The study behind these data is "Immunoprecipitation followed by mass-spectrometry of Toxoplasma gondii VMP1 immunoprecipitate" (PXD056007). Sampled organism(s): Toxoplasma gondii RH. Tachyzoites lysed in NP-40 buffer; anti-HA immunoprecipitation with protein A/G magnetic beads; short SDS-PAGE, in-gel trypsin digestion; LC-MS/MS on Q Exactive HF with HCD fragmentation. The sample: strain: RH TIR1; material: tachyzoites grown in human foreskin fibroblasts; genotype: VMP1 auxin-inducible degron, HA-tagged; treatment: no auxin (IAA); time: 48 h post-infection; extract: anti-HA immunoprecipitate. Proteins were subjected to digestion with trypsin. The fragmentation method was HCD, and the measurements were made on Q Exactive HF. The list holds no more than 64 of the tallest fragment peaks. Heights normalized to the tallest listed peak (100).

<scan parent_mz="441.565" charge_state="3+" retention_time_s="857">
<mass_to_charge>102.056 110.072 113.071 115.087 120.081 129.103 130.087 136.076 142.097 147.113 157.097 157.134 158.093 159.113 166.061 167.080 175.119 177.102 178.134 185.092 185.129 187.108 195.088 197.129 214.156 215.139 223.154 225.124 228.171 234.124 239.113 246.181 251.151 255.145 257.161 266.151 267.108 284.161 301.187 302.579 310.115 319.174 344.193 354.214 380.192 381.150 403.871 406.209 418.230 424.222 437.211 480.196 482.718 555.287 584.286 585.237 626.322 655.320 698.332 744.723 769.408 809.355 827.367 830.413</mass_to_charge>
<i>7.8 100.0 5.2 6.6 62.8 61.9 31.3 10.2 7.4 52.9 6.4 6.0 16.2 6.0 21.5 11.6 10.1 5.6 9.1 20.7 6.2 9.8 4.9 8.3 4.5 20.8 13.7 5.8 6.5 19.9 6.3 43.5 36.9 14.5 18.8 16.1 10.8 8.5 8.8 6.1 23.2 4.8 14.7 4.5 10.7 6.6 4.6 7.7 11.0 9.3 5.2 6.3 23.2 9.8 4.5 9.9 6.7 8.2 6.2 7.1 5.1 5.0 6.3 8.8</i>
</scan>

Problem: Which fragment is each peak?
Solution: imm(E) 102.056 | imm(H) 110.072 | imm(F) 120.081 | y(1)-H2O 129.103 | y(1)-NH3 130.087 | y(1) 147.113 | HG internal 195.088 | a(2) 223.154 | y(2)-H2O 228.171 | HE-CO internal 239.113 | y(2) 246.181 | b(2) 251.151 | HE internal 267.108 | HGD internal 310.115 | b(3) 380.192 | AHGD internal 381.150 | y(11)+++ 403.871 | y(4) 418.230 | HELG internal 437.211 | y(5) 555.287 | y(6) 626.322 | y(8) 830.413

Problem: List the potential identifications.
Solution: LHELGFAHGDVK, 99%